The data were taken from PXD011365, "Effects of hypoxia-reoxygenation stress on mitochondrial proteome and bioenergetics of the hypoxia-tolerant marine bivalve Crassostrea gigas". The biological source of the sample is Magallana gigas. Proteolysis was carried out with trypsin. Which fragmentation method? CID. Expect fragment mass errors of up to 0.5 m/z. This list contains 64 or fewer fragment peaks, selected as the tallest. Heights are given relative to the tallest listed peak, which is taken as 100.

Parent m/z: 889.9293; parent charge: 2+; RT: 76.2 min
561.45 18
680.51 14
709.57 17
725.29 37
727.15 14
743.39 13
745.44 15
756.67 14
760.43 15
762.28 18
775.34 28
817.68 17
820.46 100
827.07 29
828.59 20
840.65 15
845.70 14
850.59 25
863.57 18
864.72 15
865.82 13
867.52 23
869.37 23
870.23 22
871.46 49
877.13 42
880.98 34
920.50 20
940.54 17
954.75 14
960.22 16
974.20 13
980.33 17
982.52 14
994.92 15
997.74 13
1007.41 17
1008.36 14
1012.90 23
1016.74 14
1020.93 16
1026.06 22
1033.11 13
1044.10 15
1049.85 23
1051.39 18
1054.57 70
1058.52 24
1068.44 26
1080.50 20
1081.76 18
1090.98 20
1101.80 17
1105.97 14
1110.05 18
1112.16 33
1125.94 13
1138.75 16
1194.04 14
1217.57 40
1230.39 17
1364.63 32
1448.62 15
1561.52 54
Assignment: AEDVFYGLGFMM(+15.99)ALAK, probability 0.60; else AEDVFYGLGFM(+15.99)MALAK, probability 0.35
Explained peaks, taking the likeliest candidate:
725.29 → b6
880.98 → p-H2O++
1054.57 → y10
1217.57 → y11
1230.39 → b11
1364.63 → y12
1448.62 → b13
1561.52 → b14